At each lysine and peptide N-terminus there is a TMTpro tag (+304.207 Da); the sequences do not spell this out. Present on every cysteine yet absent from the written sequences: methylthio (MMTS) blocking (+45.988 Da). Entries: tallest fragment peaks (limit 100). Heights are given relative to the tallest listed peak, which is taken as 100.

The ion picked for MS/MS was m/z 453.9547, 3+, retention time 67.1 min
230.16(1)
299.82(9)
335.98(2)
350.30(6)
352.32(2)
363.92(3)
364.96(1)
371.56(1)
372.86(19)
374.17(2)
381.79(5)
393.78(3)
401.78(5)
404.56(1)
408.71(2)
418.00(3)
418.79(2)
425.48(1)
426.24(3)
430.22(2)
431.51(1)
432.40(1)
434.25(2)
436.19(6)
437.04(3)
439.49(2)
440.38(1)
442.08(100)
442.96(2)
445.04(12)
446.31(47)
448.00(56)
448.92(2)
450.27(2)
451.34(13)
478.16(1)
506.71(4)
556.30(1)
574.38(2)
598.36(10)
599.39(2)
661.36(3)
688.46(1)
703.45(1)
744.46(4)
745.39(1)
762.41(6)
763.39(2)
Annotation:
| m/z | ion |
|---|---|
| 451.34 | y(1) +K |
| 598.36 | y(2) +F |
| 299.82 | y(2)²⁺ |
| 350.30 | y(3)²⁺ +T |
| 393.78 | y(4)²⁺ +S |
| 661.36 | b(4) |
| 762.41 | b(5) +T |
| 381.79 | b(5)²⁺ |
| 744.46 | b(5)-H2O |
| 372.86 | b(5)-H2O²⁺ |
| 446.31 | b(6)-H2O²⁺ |
| 448.00 | precursor-H2O³⁺ |
| 599.39 | y(2) isotope |
| 745.39 | b(5)-H2O isotope |
| 763.39 | b(5) isotope |
Assignment: VGLSTFK (confidence 99%)
PTMs: only the fixed ones; Formula: C51[13C]14H108N10[15N]4O16; Precursor mass error: +0.3 ppm; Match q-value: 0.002; Protein: WD repeat-containing protein 44 (WDR44, Q5JSH3); Observed mass: 1358.842 Da

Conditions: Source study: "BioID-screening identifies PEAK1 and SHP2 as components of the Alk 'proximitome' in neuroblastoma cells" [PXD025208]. Organism(s): Homo sapiens. Proteins were proteolysed with trypsin. Peptides were fragmented with CID and the spectra were recorded on Orbitrap Fusion Lumos. Fragments were measured at unit resolution, so match them within 0.5 m/z.